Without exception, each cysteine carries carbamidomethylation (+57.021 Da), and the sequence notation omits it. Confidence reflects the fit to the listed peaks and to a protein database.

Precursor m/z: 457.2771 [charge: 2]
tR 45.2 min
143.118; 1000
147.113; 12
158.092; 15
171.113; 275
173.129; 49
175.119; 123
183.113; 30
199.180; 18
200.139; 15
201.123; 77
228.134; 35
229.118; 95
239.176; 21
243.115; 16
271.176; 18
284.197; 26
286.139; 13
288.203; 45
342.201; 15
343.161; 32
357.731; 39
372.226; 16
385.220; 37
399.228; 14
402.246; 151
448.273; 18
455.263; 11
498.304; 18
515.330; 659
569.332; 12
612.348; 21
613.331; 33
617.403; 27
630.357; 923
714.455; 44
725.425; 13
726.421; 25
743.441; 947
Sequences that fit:
1. GILDLNLR, 99%
Modifications: none; Molecular formula: C40H72N12O12; Precursor mass error: +0.4 ppm; Explained intensity: 94%; Cleavages seen: 6 of 7; Measured neutral mass: 912.540 Da; Order not shown by the fragments: G1-I2
Peak annotations: 143.118 (a2), 743.441 (y6), 630.357 (y5), 515.330 (y4), 171.113 (b2), 402.246 (y3), 175.119 (y1), 229.118 (int LD), 201.123 (int LD-28), 288.203 (y2), 385.220 (y3-17), 228.134 (int LN), 613.331 (y5-17), 343.161 (int DLN), 284.197 (b3), 726.421 (y6-17), 612.348 (y5-18), 271.176 (y2-17), 498.304 (y4-17), 448.273 (p-18^2), 372.226 (y6^2), 200.139 (int LN-28), 342.201 (int ILD), 158.092 (y1-17), 399.228 (b4), 725.425 (y6-18)

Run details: Conditions of this sample: run type: standard. Precursor fragmentation: HCD. Sample: chemically synthesised peptides.